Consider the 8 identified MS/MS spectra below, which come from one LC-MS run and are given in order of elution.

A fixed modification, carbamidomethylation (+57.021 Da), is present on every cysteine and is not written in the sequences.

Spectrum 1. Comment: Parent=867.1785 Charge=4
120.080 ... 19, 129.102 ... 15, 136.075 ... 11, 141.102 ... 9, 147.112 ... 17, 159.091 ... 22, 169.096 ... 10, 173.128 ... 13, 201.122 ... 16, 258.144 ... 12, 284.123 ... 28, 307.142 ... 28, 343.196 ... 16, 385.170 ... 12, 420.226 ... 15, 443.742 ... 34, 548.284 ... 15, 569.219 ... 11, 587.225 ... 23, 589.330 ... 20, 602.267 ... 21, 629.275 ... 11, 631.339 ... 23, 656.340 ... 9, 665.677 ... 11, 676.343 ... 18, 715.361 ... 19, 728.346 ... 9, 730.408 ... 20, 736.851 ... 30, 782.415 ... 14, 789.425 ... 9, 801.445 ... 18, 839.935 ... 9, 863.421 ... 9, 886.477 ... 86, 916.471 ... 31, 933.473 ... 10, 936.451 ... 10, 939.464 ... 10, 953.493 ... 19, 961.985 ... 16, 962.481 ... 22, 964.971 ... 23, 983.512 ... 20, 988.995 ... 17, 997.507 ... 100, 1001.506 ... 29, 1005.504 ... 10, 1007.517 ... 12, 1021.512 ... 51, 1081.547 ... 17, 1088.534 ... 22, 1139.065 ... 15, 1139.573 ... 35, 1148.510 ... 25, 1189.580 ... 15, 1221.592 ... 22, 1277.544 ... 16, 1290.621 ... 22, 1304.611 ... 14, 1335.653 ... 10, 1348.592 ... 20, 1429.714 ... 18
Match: RMAQDLKDIIEHLNTSGAPADTSDPLQQICK
Probability correct: 0.99
Mods: only the fixed ones | Chemical formula: C145H241N43O51S2 | Protein match: Nuclear pore glycoprotein p62 (NUP62, P37198) | Neutral mass: 3464.685 Da | Stretches of unproven order: R1-D5, L6-L13, N14-S16, P19-A20
Explained peaks:
y1-H2O+: 129.102
int(AP-CO): 141.102
y1+: 147.112
int(AP): 169.096
int(PAD): 284.123
y2+: 307.142
int(PADT): 385.170
y3+: 420.226
y7++: 443.742
y4+: 548.284
int(PADTSD): 587.225
b5+: 602.267
y5+: 676.343
y13-NH3++: 728.346
y13++: 736.851
b13++: 782.415
y6+: 789.425
y7+: 886.477
b16++: 933.473
b17++: 961.985
b17++ isotope: 962.481
b18-NH3++: 988.995
b18++: 997.507
y8+: 1001.506
b20++: 1081.547
y9+: 1088.534
b21++: 1139.065
b21++ isotope: 1139.573
y10+: 1189.580
b24++: 1290.621
y11+: 1304.611

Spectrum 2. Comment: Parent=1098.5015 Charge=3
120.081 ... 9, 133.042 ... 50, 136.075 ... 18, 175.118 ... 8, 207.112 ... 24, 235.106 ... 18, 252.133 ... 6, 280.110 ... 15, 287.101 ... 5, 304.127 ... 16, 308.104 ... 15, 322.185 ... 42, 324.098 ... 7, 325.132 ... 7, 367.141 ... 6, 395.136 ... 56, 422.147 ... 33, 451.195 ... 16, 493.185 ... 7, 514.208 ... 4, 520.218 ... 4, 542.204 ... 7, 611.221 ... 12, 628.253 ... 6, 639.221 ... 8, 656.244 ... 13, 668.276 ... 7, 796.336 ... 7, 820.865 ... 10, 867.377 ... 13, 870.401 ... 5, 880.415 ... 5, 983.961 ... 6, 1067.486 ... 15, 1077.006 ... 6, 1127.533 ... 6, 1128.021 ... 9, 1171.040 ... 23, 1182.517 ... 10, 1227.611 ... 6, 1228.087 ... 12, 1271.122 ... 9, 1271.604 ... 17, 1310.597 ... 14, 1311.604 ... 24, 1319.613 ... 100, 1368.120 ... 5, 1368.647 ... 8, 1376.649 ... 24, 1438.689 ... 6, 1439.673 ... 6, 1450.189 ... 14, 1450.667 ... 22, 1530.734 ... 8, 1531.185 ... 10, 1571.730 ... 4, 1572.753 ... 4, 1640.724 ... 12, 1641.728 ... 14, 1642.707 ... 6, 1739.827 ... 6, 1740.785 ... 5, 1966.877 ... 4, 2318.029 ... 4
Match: AYCFNPSLSTWNLVSDKQDSLAQCADFR
Probability correct: 0.99
Mods: only the fixed ones | Chemical formula: C143H213N39O47S2 | Protein match: Protein HIRA (HIRA, P54198) | Neutral mass: 3292.483 Da | Stretches of unproven order: A1-Y2, P6-L8, N12-L13, K17-Q18, S20-L21, C24-D26
Explained peaks:
F immonium: 120.081
C(cam) immonium: 133.042
Y immonium: 136.075
y1+: 175.118
a2+: 207.112
b2+: 235.106
int(CF-CO): 280.110
int(CF): 308.104
y2+: 322.185
int(YC): 324.098
a3+: 367.141
b3+: 395.136
int(CFN): 422.147
a4+: 514.208
b4+: 542.204
a5+: 628.253
b5-NH3+: 639.221
b5+: 656.244
y5+: 668.276
y6+: 796.336
y14++: 820.865
y7+: 867.377
y15++: 870.401
y17++: 983.961
y9+: 1067.486
y18++: 1077.006
y19++: 1127.533
y20++: 1171.040
y10+: 1182.517
y23++: 1319.613
y24-NH3++: 1368.120
y24++: 1376.649
y12+: 1438.689
y25++: 1450.189
y14+: 1640.724
y14+ isotope: 1641.728
b15+: 1740.785
b17-NH3+: 1966.877

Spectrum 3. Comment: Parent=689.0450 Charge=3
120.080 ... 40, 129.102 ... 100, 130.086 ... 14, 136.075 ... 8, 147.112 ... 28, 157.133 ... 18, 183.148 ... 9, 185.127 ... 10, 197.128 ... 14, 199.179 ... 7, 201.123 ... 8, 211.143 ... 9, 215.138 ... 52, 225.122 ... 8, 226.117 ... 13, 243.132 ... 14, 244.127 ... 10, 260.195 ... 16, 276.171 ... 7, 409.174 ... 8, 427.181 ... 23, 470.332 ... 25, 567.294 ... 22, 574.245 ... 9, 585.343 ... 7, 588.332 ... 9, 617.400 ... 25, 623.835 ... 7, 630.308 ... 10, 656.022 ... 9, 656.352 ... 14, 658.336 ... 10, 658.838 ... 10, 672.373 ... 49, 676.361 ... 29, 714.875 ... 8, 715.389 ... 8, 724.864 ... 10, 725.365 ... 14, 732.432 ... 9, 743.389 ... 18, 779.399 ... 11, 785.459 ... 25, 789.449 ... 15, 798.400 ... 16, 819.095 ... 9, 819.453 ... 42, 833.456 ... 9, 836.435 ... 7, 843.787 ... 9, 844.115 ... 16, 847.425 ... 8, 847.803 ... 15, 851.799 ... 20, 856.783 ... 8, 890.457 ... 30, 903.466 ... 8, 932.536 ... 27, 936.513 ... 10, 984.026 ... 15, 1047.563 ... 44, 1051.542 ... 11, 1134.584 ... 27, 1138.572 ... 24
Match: VGDKTELFKDLSDFPLIK
Probability correct: 0.99
Mods: none | Chemical formula: C96H153N21O29 | Protein match: DNA mismatch repair protein Msh3 (MSH3, P20585) | Neutral mass: 2064.113 Da | Stretches of unproven order: G2-K4, T5-E6, P15-L16
Explained peaks:
F immonium: 120.080
a2+: 129.102
y1-NH3+: 130.086
y1+: 147.112
int(PL-CO): 183.148
int(LS): 201.123
int(PL): 211.143
int(EL-CO): 215.138
int(EL-H2O): 225.122
int(EL): 243.132
a3+: 244.127
y2+: 260.195
int(FK): 276.171
y4+: 470.332
b10++: 567.294
y10++: 588.332
y5+: 617.400
b11++: 623.835
b6+: 630.308
y17+++: 656.022
y17+++ isotope: 656.352
b12-NH3++: 658.838
b13++: 724.864
b13++ isotope: 725.365
y6+: 732.432
b7+: 743.389
b14++: 798.400
y7+: 819.453
y14++: 833.456
b8+: 890.457
b16++: 903.466
y8+: 932.536
y9+: 1047.563

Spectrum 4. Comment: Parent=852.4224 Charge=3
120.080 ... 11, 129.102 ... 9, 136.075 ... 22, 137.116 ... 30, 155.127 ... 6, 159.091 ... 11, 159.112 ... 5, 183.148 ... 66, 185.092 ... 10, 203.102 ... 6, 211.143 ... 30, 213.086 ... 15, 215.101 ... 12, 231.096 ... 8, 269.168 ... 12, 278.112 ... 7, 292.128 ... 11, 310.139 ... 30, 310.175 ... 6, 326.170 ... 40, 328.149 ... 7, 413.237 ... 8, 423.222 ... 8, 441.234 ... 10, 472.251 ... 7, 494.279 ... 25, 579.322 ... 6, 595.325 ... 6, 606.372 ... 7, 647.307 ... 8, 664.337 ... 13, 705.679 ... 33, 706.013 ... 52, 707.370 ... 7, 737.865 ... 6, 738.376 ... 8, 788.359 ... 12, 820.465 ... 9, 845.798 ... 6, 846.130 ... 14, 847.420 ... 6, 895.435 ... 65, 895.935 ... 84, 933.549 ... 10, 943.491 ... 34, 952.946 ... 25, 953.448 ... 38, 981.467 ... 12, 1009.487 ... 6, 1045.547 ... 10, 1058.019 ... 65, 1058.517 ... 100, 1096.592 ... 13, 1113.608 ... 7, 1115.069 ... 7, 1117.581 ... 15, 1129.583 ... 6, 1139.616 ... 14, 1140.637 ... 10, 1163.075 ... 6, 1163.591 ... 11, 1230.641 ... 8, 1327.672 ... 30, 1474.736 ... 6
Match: ETPLPIDPSMFPTWPAKSEQQR
Probability correct: 0.99
Mods: none | Chemical formula: C115H175N29O35S | Neutral mass: 2554.245 Da | Stretches of unproven order: E1-T2, P8-M10, P12-T13, P15-K17, S18-R22
Explained peaks:
F immonium: 120.080
W immonium: 159.091
a2+: 203.102
b2-H2O+: 213.086
b2+: 231.096
b3-H2O+: 310.139
int(PID): 326.170
b3+: 328.149
a4+: 413.237
b4-H2O+: 423.222
b4+: 441.234
y8++: 472.251
y5+: 647.307
y11++: 664.337
y12++: 737.865
y15++: 895.435
y15++ isotope: 895.935
y8+: 943.491
y16++: 952.946
y16++ isotope: 953.448
y17++: 1009.487
y18++: 1058.019
y18++ isotope: 1058.517
y9+: 1129.583
y20++: 1163.075
y11+: 1327.672
y12+: 1474.736

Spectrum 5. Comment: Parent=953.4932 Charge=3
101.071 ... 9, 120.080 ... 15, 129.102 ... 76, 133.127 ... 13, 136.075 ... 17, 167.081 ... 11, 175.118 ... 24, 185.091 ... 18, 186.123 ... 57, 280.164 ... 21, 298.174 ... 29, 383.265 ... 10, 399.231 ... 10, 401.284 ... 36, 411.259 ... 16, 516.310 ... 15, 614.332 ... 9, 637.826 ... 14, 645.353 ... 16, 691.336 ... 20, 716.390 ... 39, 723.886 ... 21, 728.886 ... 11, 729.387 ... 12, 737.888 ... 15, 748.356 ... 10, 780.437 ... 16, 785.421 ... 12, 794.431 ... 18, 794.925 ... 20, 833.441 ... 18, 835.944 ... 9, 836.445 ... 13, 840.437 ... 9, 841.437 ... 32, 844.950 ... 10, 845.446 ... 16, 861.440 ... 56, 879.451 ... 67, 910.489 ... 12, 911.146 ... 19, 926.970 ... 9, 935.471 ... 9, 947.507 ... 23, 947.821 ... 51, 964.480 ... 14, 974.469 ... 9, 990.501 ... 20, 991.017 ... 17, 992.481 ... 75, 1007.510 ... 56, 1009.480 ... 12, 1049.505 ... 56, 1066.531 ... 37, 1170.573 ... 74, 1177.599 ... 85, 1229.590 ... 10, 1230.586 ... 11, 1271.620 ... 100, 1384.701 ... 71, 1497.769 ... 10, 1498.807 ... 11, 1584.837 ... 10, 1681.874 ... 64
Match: ELRYEGLMGKPSILTYQYAEDLIR
Probability correct: 0.99
Mods: none | Chemical formula: C129H204N32O39S | Protein match: Haloacid dehalogenase-like hydrolase domain-containing 5 (HDHD5, Q9BXW7) | Neutral mass: 2857.458 Da | Stretches of unproven order: E1-R3, Y4-E5, S12-I13
Explained peaks:
Q immonium: 101.071
Y immonium: 136.075
int(PS-H2O): 167.081
y1+: 175.118
int(PS): 185.091
int(GK): 186.123
int(PSI-H2O): 280.164
int(PSI): 298.174
b3+: 399.231
y3+: 401.284
int(PSIL): 411.259
y4+: 516.310
b11++: 637.826
y5+: 645.353
b5+: 691.336
y6+: 716.390
b13-H2O++: 728.886
b13-H2O++ isotope: 729.387
b13++: 737.888
b6+: 748.356
b14-H2O++: 785.421
b14++: 794.431
b14++ isotope: 794.925
a7+: 833.441
b15-H2O++: 835.944
b15-NH3++: 836.445
y14++: 841.437
b15++: 844.950
b15++ isotope: 845.446
b7+: 861.440
y7+: 879.451
parent-NH3+++: 947.821
a8+: 964.480
b8-H2O+: 974.469
b17++: 990.501
b8+: 992.481
y8+: 1007.510
b9+: 1049.505
y9+: 1170.573
b10+: 1177.599
b21++: 1229.590
y10+: 1271.620
y11+: 1384.701
y14+: 1681.874

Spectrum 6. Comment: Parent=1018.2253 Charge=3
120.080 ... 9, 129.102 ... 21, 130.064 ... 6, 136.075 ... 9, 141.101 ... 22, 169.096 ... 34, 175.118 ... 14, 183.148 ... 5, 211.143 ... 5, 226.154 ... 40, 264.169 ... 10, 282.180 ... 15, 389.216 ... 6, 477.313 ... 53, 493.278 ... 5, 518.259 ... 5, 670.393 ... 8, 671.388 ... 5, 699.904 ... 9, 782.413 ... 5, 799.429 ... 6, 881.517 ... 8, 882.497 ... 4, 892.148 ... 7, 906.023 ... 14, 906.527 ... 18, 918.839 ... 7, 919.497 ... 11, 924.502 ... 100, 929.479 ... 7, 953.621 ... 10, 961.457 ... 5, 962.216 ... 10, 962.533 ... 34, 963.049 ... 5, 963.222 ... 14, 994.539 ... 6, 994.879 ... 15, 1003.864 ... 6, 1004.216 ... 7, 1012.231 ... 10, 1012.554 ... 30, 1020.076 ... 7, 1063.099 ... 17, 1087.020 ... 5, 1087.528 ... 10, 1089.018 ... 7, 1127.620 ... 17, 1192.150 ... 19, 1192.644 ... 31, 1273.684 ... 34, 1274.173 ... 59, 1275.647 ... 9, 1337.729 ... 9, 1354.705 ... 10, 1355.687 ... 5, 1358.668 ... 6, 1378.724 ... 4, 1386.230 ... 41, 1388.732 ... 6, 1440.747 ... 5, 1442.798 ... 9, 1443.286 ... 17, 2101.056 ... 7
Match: APLPKYEESNLGLLESSVGDSRLPLVLR
Probability correct: 0.90
Mods: none | Chemical formula: C136H226N36O43 | Protein match: Actin-histidine N-methyltransferase (SETD3, Q86TU7) | Neutral mass: 3051.654 Da | Stretches of unproven order: S9-L11, G12-E15, S16-D20, S21-L27
Explained peaks:
Y immonium: 136.075
a2+: 141.101
b2+: 169.096
y1+: 175.118
int(PL-CO): 183.148
int(PL): 211.143
int(PK): 226.154
b3-H2O+: 264.169
b3+: 282.180
int(PKY): 389.216
y8++: 477.313
int(PKYE): 518.259
b6+: 670.393
y13++: 699.904
b7-NH3+: 782.413
b7+: 799.429
y17++: 906.023
y17++ isotope: 906.527
y25+++: 924.502
y8+: 953.621
y27+++: 994.539
y27+++ isotope: 994.879
parent-H2O+++: 1012.231
parent-NH3+++: 1012.554
y20++: 1063.099
y21++: 1127.620
y22++: 1192.150
y22++ isotope: 1192.644
y23++: 1273.684
y24++: 1337.729
y25++: 1386.230
y26++: 1442.798

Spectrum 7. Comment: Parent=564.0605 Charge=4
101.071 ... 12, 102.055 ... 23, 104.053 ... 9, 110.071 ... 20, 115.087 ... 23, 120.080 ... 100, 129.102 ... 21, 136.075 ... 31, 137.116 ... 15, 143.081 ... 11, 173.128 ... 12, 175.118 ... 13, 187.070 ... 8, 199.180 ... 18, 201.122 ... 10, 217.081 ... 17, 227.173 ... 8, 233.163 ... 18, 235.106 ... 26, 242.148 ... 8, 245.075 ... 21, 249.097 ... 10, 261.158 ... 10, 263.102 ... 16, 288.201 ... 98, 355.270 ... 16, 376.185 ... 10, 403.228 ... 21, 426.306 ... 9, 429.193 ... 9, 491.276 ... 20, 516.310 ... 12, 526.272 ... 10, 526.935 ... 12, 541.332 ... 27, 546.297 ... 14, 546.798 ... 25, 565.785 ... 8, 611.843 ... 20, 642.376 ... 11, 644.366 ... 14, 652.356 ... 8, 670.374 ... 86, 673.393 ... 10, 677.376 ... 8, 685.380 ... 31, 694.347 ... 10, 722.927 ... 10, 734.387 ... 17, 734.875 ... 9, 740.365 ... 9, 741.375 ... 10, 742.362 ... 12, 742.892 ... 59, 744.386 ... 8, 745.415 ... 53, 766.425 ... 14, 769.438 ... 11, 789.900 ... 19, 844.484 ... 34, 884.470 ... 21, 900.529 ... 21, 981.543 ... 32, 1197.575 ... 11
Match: KLIADEVDFLQHVTQLDLR
Probability correct: 0.99
Mods: none | Chemical formula: C101H165N27O31 | Protein match: PH domain leucine-rich repeat-containing protein phosphatase 1 (PHLPP1, O60346) | Neutral mass: 2252.213 Da | Stretches of unproven order: K1-I3, L10-Q11
Explained peaks:
Q immonium: 101.071
E immonium: 102.055
H immonium: 110.071
F immonium: 120.080
int(VT-CO): 173.128
y1+: 175.118
int(AD): 187.070
int(LI-CO): 199.180
int(VT): 201.122
int(DE-CO): 217.081
int(LI): 227.173
int(FL-CO): 233.163
int(DF-CO): 235.106
int(LQ): 242.148
int(DE): 245.075
int(FL): 261.158
int(DF): 263.102
y2+: 288.201
b3+: 355.270
int(DFL): 376.185
y3+: 403.228
b4+: 426.306
int(IADE): 429.193
y8++: 491.276
y4+: 516.310
int(FLQH): 526.272
b5+: 541.332
y9-H2O++: 546.297
y10++: 611.843
a6+: 642.376
y5+: 644.366
b6+: 670.374
y11++: 685.380
y12-NH3++: 734.387
y12++: 742.892
y6+: 745.415
b7+: 769.438
y7+: 844.484
b8+: 884.470
y8+: 981.543

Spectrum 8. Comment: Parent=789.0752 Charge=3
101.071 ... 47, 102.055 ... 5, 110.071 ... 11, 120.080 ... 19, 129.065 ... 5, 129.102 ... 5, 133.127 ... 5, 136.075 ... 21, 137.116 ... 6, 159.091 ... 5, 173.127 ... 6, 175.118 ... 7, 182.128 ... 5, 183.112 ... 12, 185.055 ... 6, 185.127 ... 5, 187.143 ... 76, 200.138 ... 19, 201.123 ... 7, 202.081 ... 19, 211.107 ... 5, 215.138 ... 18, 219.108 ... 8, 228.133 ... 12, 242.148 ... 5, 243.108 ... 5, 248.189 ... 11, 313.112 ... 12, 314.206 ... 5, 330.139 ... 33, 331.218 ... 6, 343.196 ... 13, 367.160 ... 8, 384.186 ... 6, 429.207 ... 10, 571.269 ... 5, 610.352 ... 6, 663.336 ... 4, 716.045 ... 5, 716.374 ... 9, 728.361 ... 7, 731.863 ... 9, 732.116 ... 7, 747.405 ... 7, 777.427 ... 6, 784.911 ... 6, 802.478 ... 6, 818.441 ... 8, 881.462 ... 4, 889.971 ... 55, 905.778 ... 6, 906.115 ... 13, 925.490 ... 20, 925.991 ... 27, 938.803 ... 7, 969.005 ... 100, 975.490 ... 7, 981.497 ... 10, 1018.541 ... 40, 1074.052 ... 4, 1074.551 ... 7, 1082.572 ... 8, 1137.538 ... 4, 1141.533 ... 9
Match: SNQVSAPEYVFLISELAGERR
Probability correct: 0.90
Mods: none | Chemical formula: C104H165N29O34 | Protein match: Protein strawberry notch homolog 2 (SBNO2, Q9Y2G9) | Neutral mass: 2364.204 Da | Stretches of unproven order: S1-N2, P7-E19
Explained peaks:
Q immonium: 101.071
E immonium: 102.055
F immonium: 120.080
int(AG): 129.065
Y immonium: 136.075
int(IS-CO): 173.127
y1+: 175.118
int(IS-H2O): 183.112
b2-NH3+: 185.055
int(LA): 185.127
int(QV-CO): 200.138
int(IS): 201.123
b2+: 202.081
int(QV): 228.133
int(LAG): 242.148
int(NQ): 243.108
b3-NH3+: 313.112
int(LIS): 314.206
b3+: 330.139
y2+: 331.218
b4+: 429.207
y15-NH3++: 881.462
y15++: 889.971
y16++: 925.490
y16++ isotope: 925.991
y17++: 969.005
y18++: 1018.541
y19-NH3++: 1074.052
y19-NH3++ isotope: 1074.551
y19++: 1082.572

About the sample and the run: The sample under study is from Homo sapiens. The sample: extract: whole proteome; method: triplex SILAC (light/medium/heavy), basic reversed-phase fractionation, Q Exactive; silac mix: light lenalidomide 1 uM, medium lenalidomide 10 uM, heavy DMSO; fraction: 20. Protein cleavage by trypsin. Fragmentation technique: HCD.